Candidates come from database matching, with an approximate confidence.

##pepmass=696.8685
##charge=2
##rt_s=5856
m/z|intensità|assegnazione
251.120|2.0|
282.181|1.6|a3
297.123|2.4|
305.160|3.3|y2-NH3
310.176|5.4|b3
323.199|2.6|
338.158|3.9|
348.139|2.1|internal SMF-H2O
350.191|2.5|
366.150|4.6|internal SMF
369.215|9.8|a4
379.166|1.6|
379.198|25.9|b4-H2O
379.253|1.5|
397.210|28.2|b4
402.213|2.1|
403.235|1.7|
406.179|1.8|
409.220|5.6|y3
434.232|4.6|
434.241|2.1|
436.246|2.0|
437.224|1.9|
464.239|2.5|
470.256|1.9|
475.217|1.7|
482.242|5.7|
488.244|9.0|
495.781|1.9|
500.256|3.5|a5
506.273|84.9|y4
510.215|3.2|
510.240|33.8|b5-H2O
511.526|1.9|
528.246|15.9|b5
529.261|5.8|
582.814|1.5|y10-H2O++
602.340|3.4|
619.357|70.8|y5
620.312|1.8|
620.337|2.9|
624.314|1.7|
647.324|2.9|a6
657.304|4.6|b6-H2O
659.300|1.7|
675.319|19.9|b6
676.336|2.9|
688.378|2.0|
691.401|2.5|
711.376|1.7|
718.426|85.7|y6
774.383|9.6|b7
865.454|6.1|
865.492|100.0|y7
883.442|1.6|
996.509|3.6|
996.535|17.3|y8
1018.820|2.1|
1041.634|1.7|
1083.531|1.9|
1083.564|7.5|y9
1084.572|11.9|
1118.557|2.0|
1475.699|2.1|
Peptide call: (-17.03)-QVVSMFVLPSFR (prob. 99%)
Modifications: cyclisation to pyroglutamate on the N-terminus; Calculated mass: 1391.7271 Da; Matched intensity: 82%; From protein: Uncharacterized protein (EDS130_LOCUS39966, A0A814C8A4); Precursor neutral mass: 1391.722 Da; Order not shown by the fragments: Q1-V3, S10-R12

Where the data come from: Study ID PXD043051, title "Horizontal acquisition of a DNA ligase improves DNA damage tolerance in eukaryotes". In terms of species, the sample is from Adineta vaga. The proteins underwent trypsin digestion. Data were collected on timsTOF Pro.